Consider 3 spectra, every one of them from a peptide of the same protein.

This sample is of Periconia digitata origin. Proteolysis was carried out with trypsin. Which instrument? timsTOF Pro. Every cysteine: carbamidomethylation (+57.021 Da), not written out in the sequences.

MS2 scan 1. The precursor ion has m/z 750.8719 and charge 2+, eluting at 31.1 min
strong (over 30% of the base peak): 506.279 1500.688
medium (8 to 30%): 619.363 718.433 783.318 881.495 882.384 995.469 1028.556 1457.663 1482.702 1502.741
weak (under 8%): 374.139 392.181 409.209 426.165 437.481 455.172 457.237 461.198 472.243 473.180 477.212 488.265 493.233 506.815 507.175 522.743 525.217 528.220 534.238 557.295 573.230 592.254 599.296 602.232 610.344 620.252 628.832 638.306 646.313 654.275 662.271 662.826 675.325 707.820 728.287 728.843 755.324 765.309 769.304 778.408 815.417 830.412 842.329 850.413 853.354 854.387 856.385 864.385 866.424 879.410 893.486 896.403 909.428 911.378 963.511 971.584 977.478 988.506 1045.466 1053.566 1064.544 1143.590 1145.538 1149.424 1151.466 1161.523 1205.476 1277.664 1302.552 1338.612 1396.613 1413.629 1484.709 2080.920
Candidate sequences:
* EDLDFYVIPPHR, high
Assignments:
506.279  y4
718.433  y6
881.495  y7
882.384  b7
619.363  y5
1028.556  y8
783.318  b6
995.469  b8
1143.590  y9
620.252  b5
473.180  b4
592.254  a5
864.385  b7-H2O
628.832  y10(2+)
755.324  a6
765.309  b6-H2O
455.172  b4-H2O
854.387  a7
426.165  DFY internal

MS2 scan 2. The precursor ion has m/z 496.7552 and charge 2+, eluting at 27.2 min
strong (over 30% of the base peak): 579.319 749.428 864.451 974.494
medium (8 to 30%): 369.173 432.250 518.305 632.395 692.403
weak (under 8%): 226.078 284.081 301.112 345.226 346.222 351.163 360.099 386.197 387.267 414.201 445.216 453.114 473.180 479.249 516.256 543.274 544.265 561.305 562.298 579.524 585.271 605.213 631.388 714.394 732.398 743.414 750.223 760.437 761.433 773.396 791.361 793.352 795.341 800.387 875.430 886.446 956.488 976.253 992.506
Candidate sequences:
* QDGIFSGLR, high
Assignments:
579.319  y5
749.428  y7
864.451  y8
432.250  y4
692.403  y6
992.506  p
345.226  y3
561.305  y5-H2O
301.112  b3
562.298  y5-NH3
284.081  b3-NH3
414.201  b4
732.398  y7-NH3
226.078  b2-H2O
800.387  b8-H2O

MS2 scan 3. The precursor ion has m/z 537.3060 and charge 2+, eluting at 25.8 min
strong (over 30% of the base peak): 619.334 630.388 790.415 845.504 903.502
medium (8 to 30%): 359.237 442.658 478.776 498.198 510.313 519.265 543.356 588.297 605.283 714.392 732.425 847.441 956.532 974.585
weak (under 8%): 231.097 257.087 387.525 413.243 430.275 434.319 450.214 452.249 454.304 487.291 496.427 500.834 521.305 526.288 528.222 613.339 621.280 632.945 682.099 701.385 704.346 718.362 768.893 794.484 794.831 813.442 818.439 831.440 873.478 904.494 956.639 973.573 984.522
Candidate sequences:
* AVICSIALAR, high
Assignments:
790.415  y7
630.388  y6
903.502  y8
543.356  y5
359.237  y3
413.243  y4-NH3
452.249  y8(2+)
430.275  y4

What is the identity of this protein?
Uncharacterized protein (PDIGIT_LOCUS578, A0A9W4U3M7).

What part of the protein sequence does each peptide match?
EDLDFYVIPPHR (299-310), QDGIFSGLR (331-339), AVICSIALAR (376-385).

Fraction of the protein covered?
7%, that is 31 of 463 residues.